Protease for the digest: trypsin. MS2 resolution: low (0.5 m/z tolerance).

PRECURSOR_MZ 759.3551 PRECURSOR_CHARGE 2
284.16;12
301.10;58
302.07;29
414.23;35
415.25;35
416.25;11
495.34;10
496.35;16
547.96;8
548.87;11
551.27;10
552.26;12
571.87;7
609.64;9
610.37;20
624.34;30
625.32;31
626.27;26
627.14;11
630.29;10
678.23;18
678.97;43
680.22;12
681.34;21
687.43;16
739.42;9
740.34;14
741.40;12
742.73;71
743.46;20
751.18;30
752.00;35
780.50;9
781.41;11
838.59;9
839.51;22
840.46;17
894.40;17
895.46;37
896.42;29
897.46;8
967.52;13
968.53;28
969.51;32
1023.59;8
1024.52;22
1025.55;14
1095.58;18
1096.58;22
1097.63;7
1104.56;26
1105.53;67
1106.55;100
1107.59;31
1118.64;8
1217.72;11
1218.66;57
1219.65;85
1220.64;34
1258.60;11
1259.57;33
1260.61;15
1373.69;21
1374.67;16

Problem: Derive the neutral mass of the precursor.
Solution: In daltons, 1516.696, from (m/z − 1.00728) × 2.

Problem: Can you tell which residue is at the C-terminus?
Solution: K, lysine.

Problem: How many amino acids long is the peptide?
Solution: 12 residues.

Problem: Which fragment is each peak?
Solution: 301.10 [b2] | 414.23 [b3] | 495.34 [y4] | 547.96 [b9(2+)] | 551.27 [b4] | 609.64 [y10(2+)] | 624.34 [y5] | 739.42 [y6] | 751.18 [p-NH3(2+)] | 838.59 [y7] | 894.40 [b7] | 967.52 [y8] | 1023.59 [b8] | 1104.56 [y9] | 1217.72 [y10]

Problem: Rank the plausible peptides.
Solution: {"YHLHEVDEAYNK": 0.99}

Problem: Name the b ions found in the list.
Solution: b2, b3, b4, b7, b8 and b9.

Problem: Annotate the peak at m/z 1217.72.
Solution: That peak, m/z 1217.72, is y10: the last 10 residues (LHEVDEAYNK), charge 1+.

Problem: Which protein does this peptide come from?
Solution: Fe-assimilating protein 1 (h43, Q9LD42), residues 136 to 147.